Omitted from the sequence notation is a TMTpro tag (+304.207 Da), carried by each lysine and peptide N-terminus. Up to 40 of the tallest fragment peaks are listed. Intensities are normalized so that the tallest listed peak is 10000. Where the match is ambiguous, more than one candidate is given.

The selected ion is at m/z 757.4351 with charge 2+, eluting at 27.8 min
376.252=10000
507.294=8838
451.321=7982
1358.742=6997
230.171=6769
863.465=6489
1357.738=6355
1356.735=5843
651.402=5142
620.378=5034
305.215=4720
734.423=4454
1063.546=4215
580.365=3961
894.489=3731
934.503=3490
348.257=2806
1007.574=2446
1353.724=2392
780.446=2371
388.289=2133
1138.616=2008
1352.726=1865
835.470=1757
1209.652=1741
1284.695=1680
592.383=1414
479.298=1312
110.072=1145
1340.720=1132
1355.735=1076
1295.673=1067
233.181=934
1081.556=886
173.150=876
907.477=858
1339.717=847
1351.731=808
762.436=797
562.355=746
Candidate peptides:
* AMLNEAEK | 0.99
Mods: only the fixed ones; Matched intensity: 65%; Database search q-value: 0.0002; From protein: Microtubule-actin cross-linking factor 1, isoforms 1/2/3/4 (Macf1, Q9QXZ0); Observed mass: 1512.856 Da
Peak identities: b1 = 376.252, b2 = 507.294, y1 = 451.321, b5 = 863.465, y3 = 651.402, b3 = 620.378, cleaved tag = 305.215, b4 = 734.423, b7 = 1063.546, y2 = 580.365, y5 = 894.489, b6 = 934.503, a1 = 348.257, y6 = 1007.574, y4 = 780.446, y7 = 1138.616, a5 = 835.470, a3 = 592.383, a2 = 479.298, y4-H2O = 762.436, y2-H2O = 562.355

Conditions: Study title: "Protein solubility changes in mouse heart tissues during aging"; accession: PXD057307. Taxonomy: Mus musculus. Experimental condition: material: heart tissue; fraction: 31. Digestion of the proteins employed trypsin. Setup: Q Exactive HF, HCD.